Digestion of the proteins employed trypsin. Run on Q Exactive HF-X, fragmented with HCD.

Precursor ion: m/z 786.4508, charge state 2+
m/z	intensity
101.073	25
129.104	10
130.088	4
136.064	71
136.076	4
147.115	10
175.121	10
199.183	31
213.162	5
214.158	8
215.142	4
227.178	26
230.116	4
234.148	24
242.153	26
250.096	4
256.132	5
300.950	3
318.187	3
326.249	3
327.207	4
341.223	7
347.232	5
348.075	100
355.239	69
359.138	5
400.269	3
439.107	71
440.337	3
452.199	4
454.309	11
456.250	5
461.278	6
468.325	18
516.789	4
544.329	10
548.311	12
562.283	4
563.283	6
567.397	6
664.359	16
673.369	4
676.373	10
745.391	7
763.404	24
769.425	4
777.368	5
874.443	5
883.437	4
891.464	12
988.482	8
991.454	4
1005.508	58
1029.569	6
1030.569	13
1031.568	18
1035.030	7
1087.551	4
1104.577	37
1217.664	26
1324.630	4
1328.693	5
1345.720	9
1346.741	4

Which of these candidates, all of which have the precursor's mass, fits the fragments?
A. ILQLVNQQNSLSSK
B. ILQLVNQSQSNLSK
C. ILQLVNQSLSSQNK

Final answer: B, ILQLVNQSQSNLSK. Matched ions (b and y): 13 for A, 17 for B and 14 for C.

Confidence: confident
Annotation: 101.073 is imm. Q; 129.104 is y1-H2O; 130.088 is y1-NH3; 147.115 is y1; 199.183 is a2; 213.162 is internal LV; 214.158 is internal LQ-CO; 227.178 is b2; 234.148 is y2; 242.153 is internal LQ; 327.207 is internal LVN; 341.223 is internal QLV; 347.232 is y3; 355.239 is b3; 454.309 is internal LQLV; 461.278 is y4; 468.325 is b4; 548.311 is y5; 567.397 is b5; 664.359 is y12-H2O²⁺; 673.369 is y12²⁺; 676.373 is y6; 745.391 is y7-H2O; 763.404 is y7; 874.443 is y8-NH3; 891.464 is y8; 988.482 is y9-NH3; 1005.508 is y9; 1087.551 is y10-NH3; 1104.577 is y10; 1217.664 is y11; 1328.693 is y12-NH3; 1345.720 is y12